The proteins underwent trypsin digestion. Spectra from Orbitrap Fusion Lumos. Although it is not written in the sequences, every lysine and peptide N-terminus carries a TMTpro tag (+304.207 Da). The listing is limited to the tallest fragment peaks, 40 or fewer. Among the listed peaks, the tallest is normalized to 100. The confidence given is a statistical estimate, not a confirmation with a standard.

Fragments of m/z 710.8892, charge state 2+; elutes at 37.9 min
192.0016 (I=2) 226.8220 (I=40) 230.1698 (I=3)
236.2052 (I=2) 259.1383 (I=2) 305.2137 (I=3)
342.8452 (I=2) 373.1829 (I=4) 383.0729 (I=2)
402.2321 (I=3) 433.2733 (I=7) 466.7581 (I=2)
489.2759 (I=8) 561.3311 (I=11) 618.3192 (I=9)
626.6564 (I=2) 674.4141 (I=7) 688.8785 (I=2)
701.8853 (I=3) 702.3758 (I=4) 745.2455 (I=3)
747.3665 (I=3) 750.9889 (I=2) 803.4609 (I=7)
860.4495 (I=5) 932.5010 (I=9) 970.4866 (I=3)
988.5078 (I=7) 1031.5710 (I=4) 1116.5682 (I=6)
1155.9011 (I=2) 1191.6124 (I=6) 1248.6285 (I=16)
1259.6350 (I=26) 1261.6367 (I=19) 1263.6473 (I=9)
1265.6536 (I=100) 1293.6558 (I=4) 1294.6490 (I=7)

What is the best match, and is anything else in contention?
#1 QQIEEVNTR	very high

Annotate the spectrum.
y2-17: 259.1383
tag ion: 305.2137
y3-17: 373.1829
b1: 433.2733
y4: 489.2759
b2: 561.3311
y5: 618.3192
b3: 674.4141
precursor-18(2+): 701.8853
precursor-17(2+): 702.3758
y6: 747.3665
b4: 803.4609
y7: 860.4495
b5: 932.5010
y8-18: 970.4866
y8: 988.5078
b6: 1031.5710